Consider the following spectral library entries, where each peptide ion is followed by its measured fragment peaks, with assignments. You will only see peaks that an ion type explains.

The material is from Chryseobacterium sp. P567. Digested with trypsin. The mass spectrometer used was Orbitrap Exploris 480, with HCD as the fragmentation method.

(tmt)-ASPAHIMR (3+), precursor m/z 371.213
<peaks>
110.071=100 [H immonium]
112.087=1 [R-NH3 immonium]
158.092=4 [y1-NH3]
175.119=24 [y1]
209.103=3 [int AH]
217.137=4 [int IM-CO]
223.155=9 [int HI-CO]
230.170=5 [tag ion]
245.132=2 [int IM]
251.150=7 [int HI]
273.212=4 [a1]
278.655=23 [y4^2+]
289.133=8 [y2-NH3]
301.207=14 [b1]
306.159=22 [y2]
322.187=1 [int AHI]
347.198=5 [b5^2+]
360.244=6 [a2]
362.700=3 [y6^2+]
388.240=63 [b2]
402.217=2 [y3-NH3]
406.216=2 [y7^2+]
419.244=45 [y3]
467.282=2 [b3-H2O]
485.291=3 [b3]
528.334=24 [a4]
539.276=3 [y4-NH3]
556.328=35 [b4]
627.339=9 [y5]
665.396=1 [a5]
693.389=2 [b5]
724.391=4 [y6]
811.422=2 [y7]
</peaks>
Reliability: 0.99

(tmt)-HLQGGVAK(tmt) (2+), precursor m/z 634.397
<peaks>
110.071=4 [H immonium]
230.170=100 [tag ion]
339.234=18 [a1]
367.229=78 [b1]
376.276=26 [y1]
447.313=26 [y2]
452.318=7 [a2]
480.313=38 [b2]
546.381=6 [y3]
580.378=4 [a3]
603.402=11 [y4]
608.372=29 [b3]
625.392=5 [prec-H2O^2+]
625.884=11 [prec-NH3^2+]
660.424=56 [y5]
665.391=9 [b4]
722.411=8 [b5]
771.455=16 [y6-NH3]
788.481=48 [y6]
793.485=9 [a6]
821.480=16 [b6]
892.519=11 [b7]
901.565=64 [y7]
</peaks>
Reliability: 0.99

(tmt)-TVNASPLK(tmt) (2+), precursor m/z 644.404
<peaks>
230.170=100 [tag ion]
303.223=7 [a1]
331.218=21 [b1]
376.276=42 [y1]
430.284=15 [b2]
489.361=11 [y2]
544.328=17 [b3]
586.414=40 [y3]
587.371=13 [a4]
615.367=58 [b4]
635.401=14 [prec-H2O^2+]
635.895=27 [prec-NH3^2+]
673.442=20 [y4]
702.397=32 [b5]
744.484=11 [y5]
858.523=19 [y6]
957.594=14 [y7]
</peaks>
Reliability: 0.99

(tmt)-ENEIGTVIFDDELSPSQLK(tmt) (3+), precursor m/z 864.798
<peaks>
120.081=28 [F immonium]
157.097=8 [int SP-CO]
185.092=9 [int SP]
201.123=5 [int TV]
230.170=19 [tag ion]
231.061=5 [int DD]
233.165=5 [int IF-CO]
245.077=12 [int DE]
261.159=5 [int IF]
263.102=6 [int FD]
295.140=6 [int PSQ-H2O]
313.150=7 [int PSQ]
359.213=4 [b1]
360.103=6 [int DDE]
376.188=4 [int IFD]
376.276=45 [y1]
378.130=17 [int FDD]
392.743=3 [y5-NH3^2+]
401.255=19 [y5^2+]
444.771=6 [y6^2+]
489.360=32 [y2]
491.213=6 [int IFDD]
507.172=7 [int FDDE]
600.393=5 [y3-NH3]
602.298=25 [b3]
617.418=15 [y3]
704.450=21 [y4]
715.380=22 [b4]
772.403=14 [b5]
783.490=4 [y5-H2O]
801.502=100 [y5]
845.457=5 [a6]
855.439=29 [b6-H2O]
873.450=41 [b6]
888.534=51 [y6]
944.524=7 [a7]
954.508=14 [b7-H2O]
972.519=66 [b7]
1001.619=11 [y7]
1085.603=43 [b8]
1204.677=3 [a9]
1232.670=7 [b9]
1347.702=5 [b10]
1348.702=5 [b10 isotope]
1360.715=4 [y10]
1462.728=5 [b11]
1591.772=7 [b12]
</peaks>
Reliability: 0.99

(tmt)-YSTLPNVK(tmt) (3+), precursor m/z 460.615
<peaks>
136.076=2 [Y immonium]
184.108=7 [int PN-CO]
212.103=35 [int PN]
230.170=26 [tag ion]
311.171=3 [int PNV]
335.210=18 [y4-NH3^2+]
343.724=22 [y4^2+]
365.239=5 [a1]
376.276=79 [y1]
393.234=12 [b1]
452.269=3 [a2]
462.255=6 [b2-H2O]
475.344=45 [y2]
480.265=28 [b2]
553.320=26 [a3]
563.302=37 [b3-H2O]
572.360=22 [y3-NH3]
581.313=100 [b3]
589.387=55 [y3]
666.402=21 [a4]
669.412=14 [y4-NH3]
676.387=10 [b4-H2O]
686.440=33 [y4]
694.397=45 [b4]
905.491=6 [b6]
</peaks>
Reliability: 0.99

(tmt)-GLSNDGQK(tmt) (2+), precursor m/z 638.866
<peaks>
230.170=100 [tag ion]
259.197=4 [a1]
287.191=22 [b1]
372.281=15 [a2]
376.276=38 [y1]
400.276=20 [b2]
459.312=6 [a3]
487.308=12 [b3]
504.335=7 [y2]
544.330=3 [y3-NH3]
561.355=87 [y3]
601.353=13 [b4]
629.861=18 [prec-H2O^2+]
630.354=31 [prec-NH3^2+]
676.382=11 [y4]
716.378=86 [b5]
773.397=11 [b6]
790.424=13 [y5]
873.462=6 [a7]
877.458=23 [y6]
901.453=17 [b7]
990.543=10 [y7]
</peaks>
Reliability: 0.99